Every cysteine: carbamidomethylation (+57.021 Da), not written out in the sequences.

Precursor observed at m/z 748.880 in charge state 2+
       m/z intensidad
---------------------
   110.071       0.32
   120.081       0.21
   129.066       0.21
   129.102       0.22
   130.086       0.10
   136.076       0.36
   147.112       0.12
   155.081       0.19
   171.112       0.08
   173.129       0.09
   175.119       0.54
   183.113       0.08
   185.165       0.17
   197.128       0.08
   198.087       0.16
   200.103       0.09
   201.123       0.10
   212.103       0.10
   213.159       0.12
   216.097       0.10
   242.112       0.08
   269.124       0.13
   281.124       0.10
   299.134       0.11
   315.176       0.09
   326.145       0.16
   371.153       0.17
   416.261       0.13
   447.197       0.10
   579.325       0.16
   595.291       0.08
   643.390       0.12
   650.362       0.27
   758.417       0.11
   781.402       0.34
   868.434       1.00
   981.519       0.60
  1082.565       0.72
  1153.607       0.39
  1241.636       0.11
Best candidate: AGAGSATLSMAYAGVR[+14.0157] (speculative, 30%)
Precursor neutral mass: 1495.745 Da
Interpreted peaks:
b2+ 129.066
Imm-Y 136.076
internal-LS-CO 173.129
internal-LS-H2O 183.113
internal-AGS-H2O 198.087
b3+ 200.103
internal-LS 201.123
internal-AGS 216.097
b5-H2O+ 326.145
y4+ 416.261
y5+ 579.325
y6+ 650.362
y7+ 781.402
y8+ 868.434
y9+ 981.519
y10+ 1082.565
y11+ 1153.607

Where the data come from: organism=Schistosoma mansoni. The sample: material: male head; time: adult, 45 days after mouse infection; sex: male. Digestion: trypsin.